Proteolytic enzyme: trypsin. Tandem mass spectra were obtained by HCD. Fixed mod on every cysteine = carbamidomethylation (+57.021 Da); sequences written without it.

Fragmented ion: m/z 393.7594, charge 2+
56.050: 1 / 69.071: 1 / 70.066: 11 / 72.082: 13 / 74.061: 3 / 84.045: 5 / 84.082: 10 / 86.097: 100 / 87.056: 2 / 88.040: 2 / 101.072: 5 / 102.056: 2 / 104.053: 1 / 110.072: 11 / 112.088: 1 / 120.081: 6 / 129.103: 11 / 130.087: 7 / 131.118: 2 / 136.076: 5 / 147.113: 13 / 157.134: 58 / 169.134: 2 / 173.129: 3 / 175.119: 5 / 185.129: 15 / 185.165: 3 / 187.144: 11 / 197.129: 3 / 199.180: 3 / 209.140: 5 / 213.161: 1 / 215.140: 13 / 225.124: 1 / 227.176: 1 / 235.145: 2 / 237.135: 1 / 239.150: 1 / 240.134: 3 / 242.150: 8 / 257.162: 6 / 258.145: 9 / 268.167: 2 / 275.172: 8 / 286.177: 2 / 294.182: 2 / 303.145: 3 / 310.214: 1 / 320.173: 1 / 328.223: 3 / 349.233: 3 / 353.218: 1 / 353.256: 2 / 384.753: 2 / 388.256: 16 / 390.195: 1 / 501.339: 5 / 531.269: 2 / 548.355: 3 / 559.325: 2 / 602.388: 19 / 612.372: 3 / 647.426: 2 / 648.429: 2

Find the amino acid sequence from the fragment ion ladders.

Charge 2+ and m/z 393.7594 put the neutral mass of the precursor at 785.504 Da.

y-ion series, C-terminus onward, starting at 19.018 (water plus a proton):
y1 147.113: +128.095 = K
y2 275.172: +128.059 = Q
y3 388.256: +113.084 = L/I
y4 501.339: +113.083 = L/I
y5 602.388: +101.049 = T
Delta (MH+ - last y): 184.12 = a gap, perhaps A + L/I

For the b series, read from the N-terminus and start from a proton (1.007):
b2 185.129: +184.122 = a gap, perhaps A + L/I
b3 286.177: +101.048 = T

These singly charged ions give only part of the sequence: (184.122 Da)TLLQK. L = Leu or Ile.

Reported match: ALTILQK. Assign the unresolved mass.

184.122 = AL (calculated 184.121)
Peptide mass: 785.501 Da (calculated).

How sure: 95%
Ion assignments:
74.06	T immonium
84.05	Q-NH3 immonium
84.08	K-NH3 immonium
86.10	L/I immonium
101.07	Q immonium
129.10	y1-H2O
130.09	y1-NH3
147.11	y1
157.13	a2
185.13	b2
187.14	internal LT-CO
197.13	internal LT-H2O
199.18	internal IL-CO
215.14	internal LT
227.18	internal IL
242.15	internal LQ
257.16	y2-H2O
258.15	y2-NH3
268.17	b3-H2O
275.17	y2
286.18	b3
310.21	internal LTI-H2O
328.22	internal LTI
349.23	y6-H2O++
384.75	prec-H2O++
388.26	y3
501.34	y4
602.39	y5